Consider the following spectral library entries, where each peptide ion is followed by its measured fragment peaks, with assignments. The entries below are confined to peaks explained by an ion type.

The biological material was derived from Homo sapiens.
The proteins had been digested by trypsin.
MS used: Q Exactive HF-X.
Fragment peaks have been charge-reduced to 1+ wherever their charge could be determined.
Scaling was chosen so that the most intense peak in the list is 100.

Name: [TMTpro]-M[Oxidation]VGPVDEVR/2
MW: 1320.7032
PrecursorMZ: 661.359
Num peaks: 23
112.087 8 imm. R-NH3
158.093 20 y1-NH3
175.119 86 y1
257.162 14 y2-NH3
274.188 100 y2
305.214 31 tag ion
369.177 8 internal GPVD
386.206 8 y7 2+
403.230 80 y3
452.250 16 b1
487.320 15 b2-CH4SO
544.343 16 b3-CH4SO
714.378 8 y6
740.464 8 b5-CH4SO
754.376 10 y7-NH3
771.401 28 y7
853.443 9 y8-NH3
855.492 30 b6-CH4SO
870.469 30 y8
919.490 7 b6
984.534 25 b7-CH4SO
1129.588 10 b8-H2O
1321.713 21 p
Confidence: 99%